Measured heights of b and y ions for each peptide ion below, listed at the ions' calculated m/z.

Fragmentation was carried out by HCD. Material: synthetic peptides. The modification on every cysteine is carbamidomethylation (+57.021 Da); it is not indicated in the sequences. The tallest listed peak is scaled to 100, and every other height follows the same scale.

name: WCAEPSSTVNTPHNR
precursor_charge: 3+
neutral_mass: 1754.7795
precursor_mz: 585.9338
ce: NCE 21
Mz: [175.119,262.140,289.162,312.664,347.117,369.686,418.154,419.220,426.221,469.744,513.260,523.274,547.197,556.776,605.302,624.321,669.823,705.342,731.282,734.320,738.364,785.357,818.314,837.433,919.361,938.480,1018.430,1025.512,1209.597]
intensity: [1.0,6.3,2.3,2.0,38.1,4.3,7.0,2.7,0.8,1.3,3.3,19.8,17.7,2.4,100.0,6.1,18.4,98.5,1.1,1.9,20.0,21.6,1.5,2.7,3.8,1.4,2.0,1.0,2.1]
ion: ["y1","y4²⁺","y2","y5²⁺","b2","y6²⁺","b3","y7²⁺","y3","y8²⁺","y9²⁺","y4","b4","y10²⁺","y11²⁺","y5","y12²⁺","y13²⁺","b6","b13²⁺","y6","y14²⁺","b7","y7","b8","y8","b9","y9","y11"]

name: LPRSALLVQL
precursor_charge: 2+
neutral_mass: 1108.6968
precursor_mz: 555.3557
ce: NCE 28
Mz: [132.102,211.144,260.160,263.161,319.703,359.229,367.245,376.245,425.779,472.313,489.808,498.814,525.314,638.398,751.482,850.551,899.567,978.609,996.620]
intensity: [5.4,0.2,40.0,0.2,4.2,7.4,1.9,18.6,17.7,0.9,10.3,0.5,4.3,31.2,96.3,100.0,0.4,8.7,1.1]
ion: ["y1","b2","y2","b5²⁺","b6²⁺","y3","b3","b7²⁺","b8²⁺","y4","b9²⁺","y9²⁺","b5","b6","b7","b8","y8","b9","y9"]

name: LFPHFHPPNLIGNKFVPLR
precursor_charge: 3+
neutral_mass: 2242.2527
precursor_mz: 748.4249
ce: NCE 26
Mz: [175.119,261.160,385.256,465.780,484.324,487.256,495.271,600.819,631.393,642.340,657.361,684.411,732.938,759.488,779.399,801.467,806.941,873.531,875.002,876.452,880.475,930.552,943.531,992.057,1043.636,1367.816,1464.869]
intensity: [10.7,11.0,7.5,5.7,7.1,3.3,5.0,9.1,14.3,10.4,10.5,5.6,100.0,4.4,21.1,40.4,6.7,4.0,20.4,8.1,4.2,22.3,15.5,66.5,4.7,4.0,4.6]
ion: ["y1","b2","y3","y8²⁺","y4","b8²⁺","b4","b10²⁺","y5","b5","b11²⁺","y12²⁺","y13²⁺","y6","b6","y14²⁺","b14²⁺","y7","y15²⁺","b7","b15²⁺","y8","y16²⁺","y17²⁺","y9","y12","y13"]

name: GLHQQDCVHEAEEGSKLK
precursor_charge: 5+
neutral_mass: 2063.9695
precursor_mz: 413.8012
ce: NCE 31
Mz: [147.113,154.589,171.113,218.619,238.166,260.197,266.676,308.172,331.198,340.162,376.528,388.292,409.551,431.237,436.230,462.894,475.324,495.759,532.345,538.241,564.288,564.289,602.762,613.822,661.388,790.430,861.468,990.510]
intensity: [51.3,2.8,10.6,9.6,14.2,46.7,43.4,38.2,5.3,3.3,12.9,22.7,9.5,3.4,31.0,3.5,26.1,3.8,100.0,5.0,45.9,45.9,5.2,4.2,46.8,11.6,15.1,12.9]
ion: ["y1","b3²⁺","b2","b4²⁺","y4²⁺","y2","y5²⁺","b3","y6²⁺","b6²⁺","y10³⁺","y3","y11³⁺","y8²⁺","b4","y12³⁺","y4","y9²⁺","y5","b9²⁺","y10²⁺","b5","b10²⁺","y11²⁺","y6","y7","y8","y9"]

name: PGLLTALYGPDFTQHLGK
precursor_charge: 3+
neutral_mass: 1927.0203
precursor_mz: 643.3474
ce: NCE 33
Mz: [147.113,155.081,159.113,204.134,227.642,268.166,317.218,342.195,381.250,415.730,454.277,473.243,482.297,521.769,550.280,553.334,582.336,631.812,666.419,683.383,688.354,723.872,774.396,806.412,829.482,830.452,830.938,886.503,887.480,915.991,945.479,1042.532,1098.583,1099.553,1262.616,1375.700,1446.738]
intensity: [11.1,60.3,0.9,45.7,1.6,100.0,25.8,4.2,42.4,8.3,37.7,3.2,14.3,86.7,68.8,83.4,15.3,27.3,64.2,39.2,7.5,4.8,4.8,2.0,6.5,34.2,3.4,4.8,3.2,1.7,25.2,43.0,4.7,65.0,23.7,3.4,2.2]
ion: ["y1","b2","y3²⁺","y2","y4²⁺","b3","y3","y6²⁺","b4","y7²⁺","y4","y8²⁺","b5","y9²⁺","y10²⁺","b6","y5","y11²⁺","b7","y6","y12²⁺","y13²⁺","y14²⁺","b15²⁺","b8","y7","y15²⁺","b9","y16²⁺","y17²⁺","y8","y9","b11","y10","y11","y12","y13"]